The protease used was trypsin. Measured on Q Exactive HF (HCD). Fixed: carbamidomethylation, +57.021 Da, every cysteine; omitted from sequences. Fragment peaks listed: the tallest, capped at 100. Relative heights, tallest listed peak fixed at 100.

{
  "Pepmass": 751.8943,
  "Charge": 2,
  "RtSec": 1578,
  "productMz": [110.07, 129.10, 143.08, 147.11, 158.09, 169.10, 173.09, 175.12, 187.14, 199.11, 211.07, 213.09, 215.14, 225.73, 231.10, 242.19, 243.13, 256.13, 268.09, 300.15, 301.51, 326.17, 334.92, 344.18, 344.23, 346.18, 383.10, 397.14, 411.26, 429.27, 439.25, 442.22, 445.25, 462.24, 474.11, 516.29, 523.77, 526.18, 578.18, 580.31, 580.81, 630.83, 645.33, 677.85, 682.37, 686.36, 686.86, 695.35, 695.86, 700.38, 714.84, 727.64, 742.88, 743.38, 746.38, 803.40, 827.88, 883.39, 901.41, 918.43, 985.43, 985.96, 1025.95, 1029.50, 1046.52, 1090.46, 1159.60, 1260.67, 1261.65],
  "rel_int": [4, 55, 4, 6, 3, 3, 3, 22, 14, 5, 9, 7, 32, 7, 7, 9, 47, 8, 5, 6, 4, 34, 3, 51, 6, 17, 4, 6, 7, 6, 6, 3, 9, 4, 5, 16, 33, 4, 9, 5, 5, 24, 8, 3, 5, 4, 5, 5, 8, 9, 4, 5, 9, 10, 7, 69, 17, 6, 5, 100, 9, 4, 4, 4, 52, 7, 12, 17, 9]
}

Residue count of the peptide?
Peptide length = 14 residues.

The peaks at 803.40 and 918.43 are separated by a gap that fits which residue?
The gap is 115.03, which matches aspartate (D), residue mass 115.03.

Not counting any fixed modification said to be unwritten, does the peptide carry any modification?
No, nothing to report.

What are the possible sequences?
IETLKDGTEAVGNR
Match confidence: firm, 99%
Alternatives: none

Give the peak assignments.
y1-NH3+: 158.09
y1+: 175.12
internal ET-H2O: 213.09
a2+: 215.14
internal ET: 231.10
internal LK: 242.19
b2+: 243.13
internal EAV: 300.15
b3-H2O+: 326.17
b3+: 344.18
y3+: 346.18
b4-H2O+: 439.25
y4+: 445.25
y5+: 516.29
y10++: 523.77
y11++: 580.31
y11++ isotope: 580.81
y12++: 630.83
y6+: 645.33
b6-H2O+: 682.37
y13++: 695.35
y13++ isotope: 695.86
b6+: 700.38
p-H2O++: 742.88
p-NH3++: 743.38
y7+: 746.38
y8+: 803.40
y9-NH3+: 901.41
y9+: 918.43
y10-NH3+: 1029.50
y10+: 1046.52
y11+: 1159.60
y12+: 1260.67